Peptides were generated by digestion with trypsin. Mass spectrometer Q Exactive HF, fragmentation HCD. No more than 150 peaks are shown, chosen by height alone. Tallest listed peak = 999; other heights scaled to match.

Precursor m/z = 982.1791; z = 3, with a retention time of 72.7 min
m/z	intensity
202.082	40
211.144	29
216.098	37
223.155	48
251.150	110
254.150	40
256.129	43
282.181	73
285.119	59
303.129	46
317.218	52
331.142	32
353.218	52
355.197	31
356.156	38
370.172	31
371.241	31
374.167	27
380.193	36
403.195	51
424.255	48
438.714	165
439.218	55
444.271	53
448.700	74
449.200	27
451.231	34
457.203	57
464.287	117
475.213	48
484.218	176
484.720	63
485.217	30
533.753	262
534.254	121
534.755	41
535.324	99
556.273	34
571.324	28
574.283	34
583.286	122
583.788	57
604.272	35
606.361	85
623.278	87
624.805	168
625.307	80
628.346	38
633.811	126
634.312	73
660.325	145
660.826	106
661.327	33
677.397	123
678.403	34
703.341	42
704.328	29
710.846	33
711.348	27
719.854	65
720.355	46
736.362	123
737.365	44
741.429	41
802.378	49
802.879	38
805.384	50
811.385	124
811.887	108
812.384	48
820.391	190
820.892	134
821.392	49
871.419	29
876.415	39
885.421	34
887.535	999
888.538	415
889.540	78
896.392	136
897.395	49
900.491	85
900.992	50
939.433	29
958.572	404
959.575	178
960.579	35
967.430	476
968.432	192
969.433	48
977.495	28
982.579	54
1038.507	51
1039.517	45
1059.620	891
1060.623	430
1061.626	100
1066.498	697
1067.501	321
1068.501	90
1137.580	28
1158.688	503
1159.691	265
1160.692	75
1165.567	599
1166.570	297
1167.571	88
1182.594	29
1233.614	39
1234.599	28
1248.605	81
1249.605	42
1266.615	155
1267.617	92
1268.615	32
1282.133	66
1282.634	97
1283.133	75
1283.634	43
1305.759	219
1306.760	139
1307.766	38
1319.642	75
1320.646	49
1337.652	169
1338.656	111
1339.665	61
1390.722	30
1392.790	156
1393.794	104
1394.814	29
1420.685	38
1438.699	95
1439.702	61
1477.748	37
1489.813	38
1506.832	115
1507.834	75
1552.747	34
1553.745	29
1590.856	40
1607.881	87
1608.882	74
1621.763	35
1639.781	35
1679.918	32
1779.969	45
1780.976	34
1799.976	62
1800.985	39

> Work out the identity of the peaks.
202.082 int NS, 211.144 int PI, 216.098 int TN, 223.155 a2, 251.150 b2, 282.181 int API, 285.119 int TNS-H2O, 303.129 int TNS, 317.218 y3, 331.142 int C[Carbamidomethyl]AV, 353.218 int APIA, 374.167 int ATNS, 380.193 b3, 424.255 int PIAAA, 444.271 y9^2, 448.700 b8^2, 449.200 b8^2 isotope, 451.231 b4, 464.287 y4, 475.213 b9-H2O^2, 484.218 b9^2, 484.720 b9^2 isotope, 485.217 b9^2 2nd isotope, 533.753 b10^2, 534.254 b10^2 isotope, 534.755 b10^2 2nd isotope, 535.324 y5, 571.324 int PIAAAF, 574.283 b11-H2O^2, 583.286 b11^2, 583.788 b11^2 isotope, 606.361 y6, 623.278 b6, 624.805 b12-H2O^2, 625.307 b12-H2O^2 isotope, 633.811 b12^2, 634.312 b12^2 isotope, 660.325 b13-H2O^2, 660.826 b13-H2O^2 isotope, 661.327 b13-H2O^2 2nd isotope, 677.397 y7, 678.403 y7 isotope, 710.846 b14-H2O^2, 711.348 b14-H2O^2 isotope, 719.854 b14^2, 720.355 b14^2 isotope, 736.362 b7, 737.365 b7 isotope, 811.385 b16-H2O^2, 811.887 b16-H2O^2 isotope, 812.384 b16-H2O^2 2nd isotope, 820.391 b16^2, 820.892 b16^2 isotope, 821.392 b16^2 2nd isotope, 887.535 y9, 888.538 y9 isotope, 889.540 y9 2nd isotope, 896.392 b8, 897.395 b8 isotope, 939.433 a9, 958.572 y10, 959.575 y10 isotope, 960.579 y10 2nd isotope, 967.430 b9, 968.432 b9 isotope, 969.433 b9 2nd isotope, 1038.507 a10, 1039.517 a10 isotope, 1059.620 y11, 1060.623 y11 isotope, 1061.626 y11 2nd isotope, 1066.498 b10, 1067.501 b10 isotope, 1068.501 b10 2nd isotope, 1158.688 y12, 1159.691 y12 isotope, 1160.692 y12 2nd isotope, 1165.567 b11, 1166.570 b11 isotope, 1167.571 b11 2nd isotope, 1248.605 b12-H2O, 1249.605 b12-H2O isotope, 1266.615 b12, 1267.617 b12 isotope, 1268.615 b12 2nd isotope, 1305.759 y13, 1306.760 y13 isotope, 1307.766 y13 2nd isotope, 1319.642 b13-H2O, 1320.646 b13-H2O isotope, 1337.652 b13, 1338.656 b13 isotope, 1339.665 b13 2nd isotope, 1392.790 y14, 1393.794 y14 isotope, 1420.685 b14-H2O, 1438.699 b14, 1439.702 b14 isotope, 1489.813 y15-NH3, 1506.832 y15, 1507.834 y15 isotope, 1552.747 b15, 1553.745 b15 isotope, 1590.856 y16-NH3, 1607.881 y16, 1608.882 y16 isotope, 1621.763 b16-H2O, 1639.781 b16, 1779.969 y18, 1780.976 y18 isotope

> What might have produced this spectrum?
* HLEAGDLC[Carbamidomethyl]AVVTATNSFVTAPIAAAFGIK (near certain)

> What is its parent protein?
HAD-IB family hydrolase (E6A55_15695, A0AAE6DHA8), residues 100 to 128 (not unique: other genes encoding it, 1).

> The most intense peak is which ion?
That peak, m/z 887.535, is y9: the last 9 residues (PIAAAFGIK), charge 1+.